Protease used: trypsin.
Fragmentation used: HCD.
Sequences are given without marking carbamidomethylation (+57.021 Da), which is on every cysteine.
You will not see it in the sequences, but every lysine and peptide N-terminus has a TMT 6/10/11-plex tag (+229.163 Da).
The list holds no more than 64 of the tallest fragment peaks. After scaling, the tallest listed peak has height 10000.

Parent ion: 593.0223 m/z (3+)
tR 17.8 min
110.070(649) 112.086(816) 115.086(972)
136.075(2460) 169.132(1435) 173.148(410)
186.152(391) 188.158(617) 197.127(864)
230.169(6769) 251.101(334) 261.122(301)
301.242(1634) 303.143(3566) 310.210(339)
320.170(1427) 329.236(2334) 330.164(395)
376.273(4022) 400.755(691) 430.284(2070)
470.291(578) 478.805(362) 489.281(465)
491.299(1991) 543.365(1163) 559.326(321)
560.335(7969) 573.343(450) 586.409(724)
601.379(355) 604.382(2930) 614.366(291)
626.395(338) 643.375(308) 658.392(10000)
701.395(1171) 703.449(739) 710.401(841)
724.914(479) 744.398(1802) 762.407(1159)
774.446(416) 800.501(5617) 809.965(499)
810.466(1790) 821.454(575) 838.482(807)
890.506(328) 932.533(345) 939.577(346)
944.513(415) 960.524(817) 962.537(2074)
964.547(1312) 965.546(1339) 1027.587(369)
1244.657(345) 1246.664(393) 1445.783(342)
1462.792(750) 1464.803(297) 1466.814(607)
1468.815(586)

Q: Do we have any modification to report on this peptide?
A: None.

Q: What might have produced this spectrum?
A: VTLDYRPVIDK [near certain, 99%]

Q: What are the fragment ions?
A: 112.086 -> imm. R-17, 136.075 -> imm. Y, 169.132 -> internal-PV-28, 197.127 -> internal-PV, 230.169 -> tag ion, 301.242 -> a_1, 310.210 -> internal-PVI, 320.170 -> internal-YR, 329.236 -> b_1, 330.164 -> internal-TLD, 376.273 -> y_1, 400.755 -> y_5^2+, 430.284 -> b_2, 470.291 -> y_6-17^2+, 478.805 -> y_6^2+, 489.281 -> b_6^2+, 491.299 -> y_2, 543.365 -> b_3, 560.335 -> y_7^2+, 604.382 -> y_3, 658.392 -> b_4, 701.395 -> b_10^2+, 703.449 -> y_4, 724.914 -> y_10^2+, 800.501 -> y_5, 821.454 -> b_5, 939.577 -> y_6-17, 960.524 -> b_6-17